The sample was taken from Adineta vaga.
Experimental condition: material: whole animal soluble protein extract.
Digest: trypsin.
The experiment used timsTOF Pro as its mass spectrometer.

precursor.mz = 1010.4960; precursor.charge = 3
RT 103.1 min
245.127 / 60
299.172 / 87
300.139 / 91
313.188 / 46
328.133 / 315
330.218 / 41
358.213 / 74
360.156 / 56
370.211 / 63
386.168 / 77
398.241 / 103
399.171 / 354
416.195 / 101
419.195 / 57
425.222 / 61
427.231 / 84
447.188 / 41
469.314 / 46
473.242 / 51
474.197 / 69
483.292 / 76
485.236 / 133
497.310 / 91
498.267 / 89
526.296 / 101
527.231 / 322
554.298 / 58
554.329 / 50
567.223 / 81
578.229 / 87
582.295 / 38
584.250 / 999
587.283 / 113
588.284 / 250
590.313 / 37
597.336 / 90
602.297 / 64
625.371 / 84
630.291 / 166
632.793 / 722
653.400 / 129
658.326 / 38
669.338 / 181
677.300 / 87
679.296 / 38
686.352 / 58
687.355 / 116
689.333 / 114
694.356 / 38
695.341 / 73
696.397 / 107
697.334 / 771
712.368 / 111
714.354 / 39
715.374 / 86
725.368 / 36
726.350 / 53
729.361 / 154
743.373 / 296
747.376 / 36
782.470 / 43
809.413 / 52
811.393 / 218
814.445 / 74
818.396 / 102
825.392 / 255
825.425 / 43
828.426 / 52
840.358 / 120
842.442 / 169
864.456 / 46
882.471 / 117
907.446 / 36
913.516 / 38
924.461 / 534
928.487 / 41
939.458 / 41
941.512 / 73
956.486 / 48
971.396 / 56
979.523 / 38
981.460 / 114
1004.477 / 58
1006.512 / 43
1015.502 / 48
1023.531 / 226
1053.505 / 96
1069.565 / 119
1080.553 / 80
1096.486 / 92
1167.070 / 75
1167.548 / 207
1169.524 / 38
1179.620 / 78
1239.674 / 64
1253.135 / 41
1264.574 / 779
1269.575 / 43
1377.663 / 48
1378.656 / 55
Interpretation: C[+39.9949]ALAQGVQIVGVNDPFIPADYMVYMFK
Est. probability: 70%
Measured neutral mass: 3028.466 Da
What each peak is: b6 584.250, y10 1264.574, y10²⁺ 632.793, b9 924.461, b4 399.171, b5 527.231, b3 328.133, y4 588.284, b10 1023.531, y13²⁺ 811.393, y5 687.355, y11²⁺ 689.333, y7 981.460, internal GVQI 398.241, y6 818.396, y18²⁺ 1053.505, y8 1096.486, a3 300.139, internal PADYM 578.229, internal PADYMV 677.300, b6-NH3 567.223, b11 1080.553, b12 1179.620, internal GVND 386.168, internal PFI 358.213, internal NDPF 474.197, internal LAQG 370.211, y3 425.222, internal PF 245.127, internal DPF 360.156, y11+i 1378.656, internal DPFI 473.242, y11 1377.663, internal LAQ 313.188, b10-NH3 1006.512, internal PADY 447.188